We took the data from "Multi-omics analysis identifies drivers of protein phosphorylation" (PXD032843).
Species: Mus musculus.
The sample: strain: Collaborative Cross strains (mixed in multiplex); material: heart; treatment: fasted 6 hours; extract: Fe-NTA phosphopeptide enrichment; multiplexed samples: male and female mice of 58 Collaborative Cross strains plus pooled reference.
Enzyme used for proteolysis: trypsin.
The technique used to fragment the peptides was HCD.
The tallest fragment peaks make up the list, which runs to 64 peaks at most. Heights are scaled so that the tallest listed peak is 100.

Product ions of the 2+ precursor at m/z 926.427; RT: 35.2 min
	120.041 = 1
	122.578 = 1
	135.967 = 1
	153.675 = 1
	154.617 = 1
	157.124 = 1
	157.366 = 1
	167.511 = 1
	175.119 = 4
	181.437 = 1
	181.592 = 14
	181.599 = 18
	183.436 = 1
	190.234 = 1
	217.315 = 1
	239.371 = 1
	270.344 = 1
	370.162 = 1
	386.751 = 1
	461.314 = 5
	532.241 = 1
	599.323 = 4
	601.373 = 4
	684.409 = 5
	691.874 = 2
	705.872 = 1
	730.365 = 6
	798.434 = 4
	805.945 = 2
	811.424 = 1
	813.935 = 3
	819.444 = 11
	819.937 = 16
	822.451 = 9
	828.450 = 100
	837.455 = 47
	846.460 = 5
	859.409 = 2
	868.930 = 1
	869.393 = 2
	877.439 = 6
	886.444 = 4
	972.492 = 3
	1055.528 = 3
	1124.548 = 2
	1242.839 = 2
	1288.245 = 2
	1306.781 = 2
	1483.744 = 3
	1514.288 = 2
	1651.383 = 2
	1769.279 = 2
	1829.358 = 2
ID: [TMTpro]-RAS[Phospho]T[Phospho]IEMPQQAR (strong)
Modifications: a TMTpro tag on the N-terminus, phosphorylation on S3 and phosphorylation on T4
Calculated mass: 1850.8436 Da
Matched intensity: 12%
Bond coverage: 6 of 11
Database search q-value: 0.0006
Source protein: Phospholamban (Pln, P61014)
Taxon: Mus musculus
Observed mass: 1850.839 Da
Residues the ladder does not order: A2-T4, P8-A11
Peak labels:
  175.119 y1 +R
  599.323 y5
  730.365 y6 +M
  859.409 y7 +E
  972.492 y8 +I
  461.314 b1 +[TMTpro]-R
  1055.528 y9-H3PO4
  601.373 b3-H3PO4
  877.439 parent-H3PO4^2+